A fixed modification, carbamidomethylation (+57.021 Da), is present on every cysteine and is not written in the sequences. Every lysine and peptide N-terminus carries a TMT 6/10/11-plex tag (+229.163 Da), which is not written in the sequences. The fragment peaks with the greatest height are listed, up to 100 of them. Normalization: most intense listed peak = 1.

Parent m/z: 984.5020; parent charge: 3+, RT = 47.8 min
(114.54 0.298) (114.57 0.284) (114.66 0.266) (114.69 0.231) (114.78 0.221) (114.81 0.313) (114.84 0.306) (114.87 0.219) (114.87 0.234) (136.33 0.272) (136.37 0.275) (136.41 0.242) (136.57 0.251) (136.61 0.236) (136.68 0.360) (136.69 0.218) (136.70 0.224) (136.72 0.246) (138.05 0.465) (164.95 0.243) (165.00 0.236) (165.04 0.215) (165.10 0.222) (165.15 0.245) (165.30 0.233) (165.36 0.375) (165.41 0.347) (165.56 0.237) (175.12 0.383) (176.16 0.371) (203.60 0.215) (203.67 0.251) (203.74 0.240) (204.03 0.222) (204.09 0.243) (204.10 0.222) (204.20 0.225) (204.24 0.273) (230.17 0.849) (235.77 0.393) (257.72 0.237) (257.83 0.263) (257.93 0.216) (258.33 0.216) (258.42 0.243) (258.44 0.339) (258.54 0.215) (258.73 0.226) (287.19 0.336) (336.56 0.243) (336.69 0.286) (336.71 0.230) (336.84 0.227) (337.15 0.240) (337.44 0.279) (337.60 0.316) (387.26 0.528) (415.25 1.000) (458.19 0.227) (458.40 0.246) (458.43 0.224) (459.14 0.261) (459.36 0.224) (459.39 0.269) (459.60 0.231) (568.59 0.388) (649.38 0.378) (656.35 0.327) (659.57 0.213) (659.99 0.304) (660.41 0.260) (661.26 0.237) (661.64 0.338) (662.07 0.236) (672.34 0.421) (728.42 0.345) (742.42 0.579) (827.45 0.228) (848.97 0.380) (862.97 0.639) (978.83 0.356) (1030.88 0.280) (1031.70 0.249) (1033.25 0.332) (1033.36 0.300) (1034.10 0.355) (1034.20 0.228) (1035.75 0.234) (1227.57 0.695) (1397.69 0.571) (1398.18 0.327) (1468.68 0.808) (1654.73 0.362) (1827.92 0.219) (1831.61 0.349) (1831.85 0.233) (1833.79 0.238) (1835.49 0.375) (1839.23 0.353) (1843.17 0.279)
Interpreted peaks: b2 at 415.25, whole tag at 230.17, y16 at 1468.68, y13 at 1227.57, b14++ at 862.97, b11++ at 742.42, a2 at 387.26, y7 at 672.34, y1 at 175.12, b9++ at 649.38, y18 at 1654.73, prec-NH3+++ at 978.83, b1 at 287.19, b13++ at 827.45
Candidate sequences:
1) GQP[Oxidation]GAQGVKGEP[Oxidation]GAPGENGTP[Oxidation]GQAGAR, 35%
2) anything else, 65%

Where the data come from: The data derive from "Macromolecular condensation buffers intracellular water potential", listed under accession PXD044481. The material is from Mus musculus. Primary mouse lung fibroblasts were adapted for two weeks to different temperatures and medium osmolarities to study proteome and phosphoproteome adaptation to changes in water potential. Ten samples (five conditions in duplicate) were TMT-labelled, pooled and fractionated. Recorded for this sample: material: primary lung fibroblasts; tmt channels: control, hypoosmotic, hyperosmotic, low temperature, high temperature (duplicates) mixed in one run. Proteins were digested with trypsin. Spectra were acquired by HCD fragmentation; the instrument was Q Exactive.